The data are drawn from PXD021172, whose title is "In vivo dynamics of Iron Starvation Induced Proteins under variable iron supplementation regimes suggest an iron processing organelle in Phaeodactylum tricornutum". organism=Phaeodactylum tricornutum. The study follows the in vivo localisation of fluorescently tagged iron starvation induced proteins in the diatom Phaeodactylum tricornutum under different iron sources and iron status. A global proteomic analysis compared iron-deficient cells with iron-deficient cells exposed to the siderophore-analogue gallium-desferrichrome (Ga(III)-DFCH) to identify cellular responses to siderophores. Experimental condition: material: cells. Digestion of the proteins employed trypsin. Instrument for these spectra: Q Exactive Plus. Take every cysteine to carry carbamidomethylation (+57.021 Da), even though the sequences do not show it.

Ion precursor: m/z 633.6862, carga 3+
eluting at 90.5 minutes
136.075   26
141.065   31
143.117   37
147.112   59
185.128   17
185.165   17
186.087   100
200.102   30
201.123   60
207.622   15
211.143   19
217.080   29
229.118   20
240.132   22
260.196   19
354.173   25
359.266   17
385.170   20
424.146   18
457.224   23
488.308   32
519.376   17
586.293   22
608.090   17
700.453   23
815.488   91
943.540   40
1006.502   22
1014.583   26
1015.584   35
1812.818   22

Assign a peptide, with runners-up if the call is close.
1) GGAASVSELLAQDLVEVLK	0.99

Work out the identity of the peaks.
147.112 (y1) | 260.196 (y2) | 359.266 (y3) | 488.308 (y4) | 700.453 (y6) | 815.488 (y7) | 943.540 (y8) | 1014.583 (y9) | 186.087 (b3) | 185.128 (int LA) | 200.102 (int AQ) | 201.123 (int DL-CO) | 217.080 (int SE) | 229.118 (int DL)

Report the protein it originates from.
UDENN domain-containing protein (PHATRDRAFT_42592, B7FNV0), residues 522 to 540.

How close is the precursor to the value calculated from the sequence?
Expected m/z 633.6860; deviation +0.4 ppm.

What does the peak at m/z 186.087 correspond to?
The peak at m/z 186.087 is assigned to b3, which represents the first 3 residues (GGA), charge 1+.

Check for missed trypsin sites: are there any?
Missed sites: 0.